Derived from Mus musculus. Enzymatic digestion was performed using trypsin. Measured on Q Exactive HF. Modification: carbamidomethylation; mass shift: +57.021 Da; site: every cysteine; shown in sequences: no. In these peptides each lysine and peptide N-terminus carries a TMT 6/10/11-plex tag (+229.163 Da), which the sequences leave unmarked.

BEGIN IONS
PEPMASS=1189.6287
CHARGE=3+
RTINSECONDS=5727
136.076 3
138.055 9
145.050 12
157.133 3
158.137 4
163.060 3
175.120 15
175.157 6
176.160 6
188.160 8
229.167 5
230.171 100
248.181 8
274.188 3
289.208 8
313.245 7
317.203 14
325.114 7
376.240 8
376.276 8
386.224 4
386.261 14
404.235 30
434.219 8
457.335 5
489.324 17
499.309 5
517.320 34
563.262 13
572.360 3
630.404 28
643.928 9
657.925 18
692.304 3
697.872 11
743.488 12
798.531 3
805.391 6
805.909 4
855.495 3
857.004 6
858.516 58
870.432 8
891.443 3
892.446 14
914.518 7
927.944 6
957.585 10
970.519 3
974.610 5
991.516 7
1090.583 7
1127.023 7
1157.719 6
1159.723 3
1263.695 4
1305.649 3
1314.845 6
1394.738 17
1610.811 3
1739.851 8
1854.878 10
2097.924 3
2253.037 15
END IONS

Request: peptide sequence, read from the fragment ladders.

The precursor's neutral mass is 3565.864 Da, given m/z 1189.6287 and charge 3+.

y ions, from the C-terminus, starting at water plus a proton (19.018):
y1 175.120: +156.102 = R
y2 274.188: +99.068 = V
y3 434.219: +160.031 = C(+57.02)
y4 563.262: +129.043 = E
y5 692.304: +129.042 = E
y6 805.391: +113.087 = L/I
y8 1263.695: +458.304 = a mass that would fit K(+229.16) + T
y9 1394.738: +131.043 = M
y11 1610.811: +216.073 = a mass that would fit D + T, or E + S
y12 1739.851: +129.040 = E
y13 1854.878: +115.027 = D
y? 2253.037: +398.159 = residues not identified by this step
MH+ - last y ion: 1313.83 = residues not identified by this step

b series | from N-terminus | start H+ (1.007):
b1 317.203: +316.196 = S with the terminal +229.16
b2 404.235: +87.032 = S
b3 517.320: +113.085 = L/I
b4 630.404: +113.084 = L/I
b5 743.488: +113.084 = L/I
b6 858.516: +115.028 = D
b7 957.585: +99.069 = V
b8 1314.845: +357.260 = K(+229.16)

Putting the steps together: SSLLLDVK[gap 398.159]DE[gap 216.073]M[gap 458.304]LEECVR. This is not a full sequence. Mass does not tell L from I, so L stands for either.

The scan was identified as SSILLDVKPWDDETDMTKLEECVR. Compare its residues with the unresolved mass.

The gap of 398.159 is PWD, calculated 398.159.
The gap of 216.073 is TD, calculated 216.075.
The gap of 458.304 is TK[TMT6plex], calculated 458.306.
Calculated mass 3565.862 Da; observed 3565.864 Da.

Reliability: 99%
Assigned peaks: 230.171 is tag ion | 858.516 is b(6) | 517.320 is b(3) | 404.235 is b(2) | 630.404 is b(4) | 657.925 is b(8)++ | 1394.738 is y(9) | 489.324 is a(3) | 175.120 is y(1) | 2253.037 is y(16) | 317.203 is b(1) | 563.262 is y(4) | 743.488 is b(5) | 697.872 is y(9)++ | 957.585 is b(7) | 1854.878 is y(13) | 870.432 is y(12)++ | 289.208 is a(1) | 434.219 is y(3) | 1739.851 is y(12) | 376.240 is a(2) | 914.518 is b(12)++ | 1127.023 is y(16)++ | 927.944 is y(13)++ | 1314.845 is b(8) | 805.391 is y(6) | 857.004 is b(11)++ | 457.335 is VK internal | 499.309 is b(3)-H2O | 386.224 is b(2)-H2O | 805.909 is y(11)++ | 1263.695 is y(8) | 970.519 is b(13)-NH3++ | 572.360 is DVK internal | 1610.811 is y(11) | 692.304 is y(5) | 274.188 is y(2) | 1305.649 is y(17)++